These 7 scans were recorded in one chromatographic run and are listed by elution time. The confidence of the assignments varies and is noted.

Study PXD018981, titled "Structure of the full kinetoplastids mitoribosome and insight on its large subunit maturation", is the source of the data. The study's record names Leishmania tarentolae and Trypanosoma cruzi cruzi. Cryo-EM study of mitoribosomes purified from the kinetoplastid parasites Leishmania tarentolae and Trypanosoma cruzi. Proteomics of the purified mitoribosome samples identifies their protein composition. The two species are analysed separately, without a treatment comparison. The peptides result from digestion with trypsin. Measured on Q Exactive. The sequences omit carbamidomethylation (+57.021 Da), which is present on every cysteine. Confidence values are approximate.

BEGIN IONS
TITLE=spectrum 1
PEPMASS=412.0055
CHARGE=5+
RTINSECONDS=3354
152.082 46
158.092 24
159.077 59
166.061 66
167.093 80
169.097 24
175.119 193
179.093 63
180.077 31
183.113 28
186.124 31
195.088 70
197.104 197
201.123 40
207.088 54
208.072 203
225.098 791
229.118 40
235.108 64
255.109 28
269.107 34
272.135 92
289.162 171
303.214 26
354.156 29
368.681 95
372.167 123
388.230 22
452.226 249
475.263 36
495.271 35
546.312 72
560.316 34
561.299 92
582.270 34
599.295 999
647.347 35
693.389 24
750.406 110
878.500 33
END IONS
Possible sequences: {"DANRDDKNVLMHTASVNR": 0.90}
Mass error: -0.2 ppm; Taxon: Leishmania tarentolae
Ion assignments: 158.092 -> y1-NH3, 159.077 -> a2, 175.119 -> y1, 272.135 -> y2-NH3, 289.162 -> y2, 388.230 -> y3, 475.263 -> y4, 647.347 -> y6

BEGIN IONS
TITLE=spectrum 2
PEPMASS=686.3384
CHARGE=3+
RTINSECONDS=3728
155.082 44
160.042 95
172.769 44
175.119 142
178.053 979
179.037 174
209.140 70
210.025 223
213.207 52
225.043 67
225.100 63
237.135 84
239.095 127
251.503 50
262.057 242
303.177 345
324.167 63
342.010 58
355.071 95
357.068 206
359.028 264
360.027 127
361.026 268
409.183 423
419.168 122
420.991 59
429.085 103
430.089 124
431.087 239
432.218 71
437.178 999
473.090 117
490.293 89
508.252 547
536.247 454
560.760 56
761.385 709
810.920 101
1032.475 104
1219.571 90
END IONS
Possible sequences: {"[-17.0265]-QTSHVPHVRPMTAAEEQR": 0.90}
Mass error: +1.2 ppm; Taxon: Leishmania tarentolae
Ion assignments: 175.119 -> y1, 303.177 -> y2, 324.167 -> internal-SHV, 409.183 -> a4, 419.168 -> b4-H2O, 432.218 -> y3, 437.178 -> b4, 508.252 -> a5, 536.247 -> b5, 761.385 -> y13++, 810.920 -> y14++, 1032.475 -> y9

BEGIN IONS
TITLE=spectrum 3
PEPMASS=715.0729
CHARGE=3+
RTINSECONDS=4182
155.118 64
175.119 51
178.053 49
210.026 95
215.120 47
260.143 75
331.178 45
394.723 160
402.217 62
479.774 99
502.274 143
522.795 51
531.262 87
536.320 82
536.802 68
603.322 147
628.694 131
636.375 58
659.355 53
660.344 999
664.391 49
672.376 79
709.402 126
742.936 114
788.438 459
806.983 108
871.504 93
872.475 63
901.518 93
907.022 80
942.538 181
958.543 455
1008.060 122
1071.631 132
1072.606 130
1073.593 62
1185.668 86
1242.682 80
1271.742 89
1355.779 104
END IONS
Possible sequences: {"LHISHSLLIPVQTVGMELR": 0.60, "anything else": 0.40}
Ion assignments: 175.119 -> y1, 394.723 -> b7++, 531.262 -> y4-NH3, 709.402 -> parent-NH3+++, 788.438 -> b7, 901.518 -> b8, 1242.682 -> y11, 1355.779 -> y12

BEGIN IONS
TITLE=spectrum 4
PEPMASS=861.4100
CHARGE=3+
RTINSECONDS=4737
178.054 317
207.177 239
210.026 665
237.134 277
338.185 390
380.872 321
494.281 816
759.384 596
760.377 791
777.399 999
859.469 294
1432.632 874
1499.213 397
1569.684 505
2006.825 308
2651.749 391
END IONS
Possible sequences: {"[-17.0265]-QLSSDGEREAFTQHHVPADRYR": 0.60, "anything else": 0.40}
Ion assignments: 237.134 -> internal-HV, 338.185 -> y2, 494.281 -> y3, 759.384 -> y6-H2O, 760.377 -> y6-NH3, 777.399 -> y6, 1432.632 -> b13, 1569.684 -> b14

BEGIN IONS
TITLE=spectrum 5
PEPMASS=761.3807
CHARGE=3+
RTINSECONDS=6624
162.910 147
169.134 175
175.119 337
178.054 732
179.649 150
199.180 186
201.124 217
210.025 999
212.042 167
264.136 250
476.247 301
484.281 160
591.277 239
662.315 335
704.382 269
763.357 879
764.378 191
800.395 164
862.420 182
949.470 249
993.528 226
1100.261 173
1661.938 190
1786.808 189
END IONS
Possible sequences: {"FGYSLLKGPSPDASVTADDSVR": 0.90}
Mass error: -1.0 ppm; Taxon: Leishmania tarentolae
Ion assignments: 175.119 -> y1, 476.247 -> y4, 591.277 -> y5, 662.315 -> y6, 763.357 -> y7, 862.420 -> y8, 949.470 -> y9

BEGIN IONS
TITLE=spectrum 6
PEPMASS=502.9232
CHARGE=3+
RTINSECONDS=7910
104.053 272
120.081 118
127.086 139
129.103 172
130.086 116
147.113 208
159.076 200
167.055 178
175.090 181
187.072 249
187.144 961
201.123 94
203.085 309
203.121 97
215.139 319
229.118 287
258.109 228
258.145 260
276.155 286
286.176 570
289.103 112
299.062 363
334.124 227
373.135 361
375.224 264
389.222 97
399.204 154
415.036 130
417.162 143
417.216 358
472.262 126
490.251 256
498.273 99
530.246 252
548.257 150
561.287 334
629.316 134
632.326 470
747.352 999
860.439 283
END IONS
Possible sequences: {"TIAMMVIDAADVEK": 0.99}
Mass error: +0.5 ppm; Taxon: Leishmania tarentolae
Ion assignments: 104.053 -> imm(M), 129.103 -> y1-H2O, 130.086 -> y1-NH3, 147.113 -> y1, 159.076 -> internal-DA-CO, 175.090 -> internal-AM-CO, 187.072 -> internal-DA, 187.144 -> a2, 201.123 -> internal-ID-CO, 203.085 -> internal-AM, 215.139 -> b2, 229.118 -> internal-ID, 258.109 -> internal-DAA, 258.145 -> y2-H2O, 276.155 -> y2, 286.176 -> b3, 334.124 -> internal-AMM, 373.135 -> internal-DAAD, 375.224 -> y3, 389.222 -> a4, 399.204 -> b4-H2O, 417.216 -> b4, 490.251 -> y4, 530.246 -> b5-H2O, 548.257 -> b5, 561.287 -> y5, 629.316 -> b6-H2O, 632.326 -> y6, 747.352 -> y7, 860.439 -> y8

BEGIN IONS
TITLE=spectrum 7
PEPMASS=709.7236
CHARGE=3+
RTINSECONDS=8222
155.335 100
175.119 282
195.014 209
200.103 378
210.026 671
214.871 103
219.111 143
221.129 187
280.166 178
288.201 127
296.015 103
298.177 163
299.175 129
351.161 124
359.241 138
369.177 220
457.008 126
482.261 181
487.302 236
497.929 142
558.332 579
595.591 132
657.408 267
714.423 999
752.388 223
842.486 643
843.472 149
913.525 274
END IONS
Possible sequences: {"EGLSIAQAPVTFAQGVAQAIR": 0.90}
Mass error: +0.3 ppm; Taxon: Leishmania tarentolae
Ion assignments: 175.119 -> y1, 200.103 -> internal-AQ, 219.111 -> internal-FA, 280.166 -> internal-PVT-H2O, 288.201 -> y2, 298.177 -> internal-PVT, 359.241 -> y3, 369.177 -> b4-H2O, 482.261 -> b5-H2O, 487.302 -> y4, 558.332 -> y5, 657.408 -> y6, 714.423 -> y7, 752.388 -> b8-H2O, 842.486 -> y8, 913.525 -> y9